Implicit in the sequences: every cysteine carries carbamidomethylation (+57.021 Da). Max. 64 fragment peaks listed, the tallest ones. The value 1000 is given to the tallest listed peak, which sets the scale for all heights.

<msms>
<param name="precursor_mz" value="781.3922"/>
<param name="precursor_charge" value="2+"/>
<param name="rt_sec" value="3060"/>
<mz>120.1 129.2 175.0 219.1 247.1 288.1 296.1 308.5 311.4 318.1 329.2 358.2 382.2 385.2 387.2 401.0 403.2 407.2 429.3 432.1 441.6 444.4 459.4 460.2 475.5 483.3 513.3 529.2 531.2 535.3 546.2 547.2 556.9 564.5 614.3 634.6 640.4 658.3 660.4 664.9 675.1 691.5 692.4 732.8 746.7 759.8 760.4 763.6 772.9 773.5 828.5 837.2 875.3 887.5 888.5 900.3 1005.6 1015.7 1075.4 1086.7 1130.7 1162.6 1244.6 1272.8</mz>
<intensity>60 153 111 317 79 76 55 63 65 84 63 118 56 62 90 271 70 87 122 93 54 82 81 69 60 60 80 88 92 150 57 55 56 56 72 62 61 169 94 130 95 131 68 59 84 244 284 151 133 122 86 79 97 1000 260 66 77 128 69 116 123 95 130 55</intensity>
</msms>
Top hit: AFVNDQPVGVQTMR
Confidence in the match: firm, 99%
Modified residues: none
Calculated monoisotopic mass: 1560.7719 Da
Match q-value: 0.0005
Protein match: DNA repair protein RecN (recN, A0AAX3W9F3)
Protein's organism: Methylorubrum extorquens
Fragment annotation: 120.1 = immonium F; 175.0 = y1; 219.1 = b2; 288.1 = y2-H2O; 318.1 = b3; 407.2 = y3; 432.1 = b4; 444.4 = y8^2+; 529.2 = b5-H2O; 535.3 = y4; 556.9 = y10-H2O^2+; 634.6 = y5; 658.3 = b6-NH3; 675.1 = b6; 691.5 = y6; 692.4 = y6 13C; 887.5 = y8; 888.5 = y8 13C; 1015.7 = y9; 1130.7 = y10; 1244.6 = y11

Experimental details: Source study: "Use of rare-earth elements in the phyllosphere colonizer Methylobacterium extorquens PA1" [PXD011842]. Source species: Methylorubrum extorquens PA1. Recorded for this sample: strain: PA1; material: bacterial cells. Enzyme: trypsin. For these measurements the instrument was Orbitrap Fusion and fragmentation was done by HCD. Fragments were measured at unit resolution, so match them within 0.5 m/z.